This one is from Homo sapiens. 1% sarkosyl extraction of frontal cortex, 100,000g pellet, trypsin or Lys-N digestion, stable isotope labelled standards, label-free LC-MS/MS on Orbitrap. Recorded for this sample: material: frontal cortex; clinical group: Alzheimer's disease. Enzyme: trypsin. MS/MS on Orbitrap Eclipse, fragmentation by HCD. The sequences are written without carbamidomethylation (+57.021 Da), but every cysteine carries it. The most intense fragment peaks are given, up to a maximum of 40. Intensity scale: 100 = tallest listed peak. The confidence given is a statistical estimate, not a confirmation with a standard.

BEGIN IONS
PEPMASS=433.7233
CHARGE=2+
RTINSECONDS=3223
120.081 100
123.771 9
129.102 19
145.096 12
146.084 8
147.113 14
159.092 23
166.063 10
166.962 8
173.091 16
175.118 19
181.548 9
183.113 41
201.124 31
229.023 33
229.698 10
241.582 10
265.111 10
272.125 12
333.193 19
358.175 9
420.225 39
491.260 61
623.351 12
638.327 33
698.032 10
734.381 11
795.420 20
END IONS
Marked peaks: 120.081 (immonium F); 129.102 (y1-H2O); 147.113 (y1); 159.092 (immonium W); 201.124 (a2); 333.193 (y2); 358.175 (b3-H2O); 420.225 (y3); 491.260 (y4); 638.327 (y5)
Rank 1: EVFASWK
P(correct): 0.99
PTMs: none
Molecular formula: C42H59N9O11
Share of listed intensity explained: 57%
Cleavages seen: 5 of 6
Protein: Ras GTPase-activating protein nGAP (RASAL2, Q9UJF2)
Protein positions: 451-457
Residues whose order the peaks leave open: E1-V2